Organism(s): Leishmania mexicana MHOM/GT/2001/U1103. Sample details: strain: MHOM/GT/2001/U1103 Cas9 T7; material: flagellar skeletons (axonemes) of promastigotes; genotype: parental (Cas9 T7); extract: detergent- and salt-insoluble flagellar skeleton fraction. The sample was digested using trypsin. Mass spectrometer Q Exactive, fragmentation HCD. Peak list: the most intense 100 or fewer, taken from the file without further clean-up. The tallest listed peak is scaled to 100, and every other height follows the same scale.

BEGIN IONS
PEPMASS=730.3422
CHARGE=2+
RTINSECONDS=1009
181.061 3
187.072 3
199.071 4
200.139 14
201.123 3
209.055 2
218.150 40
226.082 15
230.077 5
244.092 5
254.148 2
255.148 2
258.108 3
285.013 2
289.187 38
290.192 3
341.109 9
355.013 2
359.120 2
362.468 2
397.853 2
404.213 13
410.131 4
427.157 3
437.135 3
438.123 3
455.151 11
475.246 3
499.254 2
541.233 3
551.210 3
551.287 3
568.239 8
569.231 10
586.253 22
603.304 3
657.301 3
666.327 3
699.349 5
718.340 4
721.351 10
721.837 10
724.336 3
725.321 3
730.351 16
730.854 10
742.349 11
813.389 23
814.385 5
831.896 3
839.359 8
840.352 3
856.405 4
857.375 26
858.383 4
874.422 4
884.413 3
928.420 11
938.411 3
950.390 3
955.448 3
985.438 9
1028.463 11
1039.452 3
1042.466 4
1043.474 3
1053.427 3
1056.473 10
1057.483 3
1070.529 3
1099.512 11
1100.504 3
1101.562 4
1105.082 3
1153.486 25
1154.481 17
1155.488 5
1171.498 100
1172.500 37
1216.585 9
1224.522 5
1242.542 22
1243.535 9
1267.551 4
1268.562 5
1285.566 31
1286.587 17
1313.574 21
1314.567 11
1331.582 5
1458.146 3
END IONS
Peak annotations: [(218.150, "y_2"), (289.187, "y_3"), (404.213, "y_4"), (475.246, "y_5"), (603.304, "y_6"), (718.340, "y_7"), (874.422, "y_8"), (1101.562, "y_10"), (551.287, "y_10(2+)"), (1216.585, "y_11"), (244.092, "b_2"), (359.120, "b_3"), (586.253, "b_5"), (742.349, "b_6"), (857.375, "b_7"), (985.438, "b_8"), (1056.473, "b_9"), (1171.498, "b_10"), (1242.542, "b_11"), (1313.574, "b_12"), (657.301, "b_12(2+)"), (200.139, "y_2-18"), (201.123, "y_2-17"), (226.082, "b_2-18"), (341.109, "b_3-18"), (455.151, "b_4-18"), (568.239, "b_5-18"), (569.231, "b_5-17"), (724.336, "b_6-18"), (725.321, "b_6-17"), (839.359, "b_7-18"), (1039.452, "b_9-17"), (1153.486, "b_10-18"), (1224.522, "b_11-18"), (721.837, "prec-17(2+)"), (187.072, "int. AD"), (230.077, "int. ND"), (258.108, "int. ADA"), (290.192, "y_3 13C"), (858.383, "b_7 13C"), (1057.483, "b_9 13C"), (1154.481, "b_10-18 13C"), (1155.488, "b_10-18 13C2"), (1172.500, "b_10 13C"), (1243.535, "b_11 13C"), (1314.567, "b_12 13C")]
Peptide: ENDNLRDQADAAK
Conf.: 0.99
Precursor mass error: -0.0 ppm; Explained intensity: 70%; Bond coverage: 10 of 12; Protein: C2 domain-containing protein (LMXM_33_2540, E9B545); Residues whose order the peaks leave open: E1-N2, N4-L5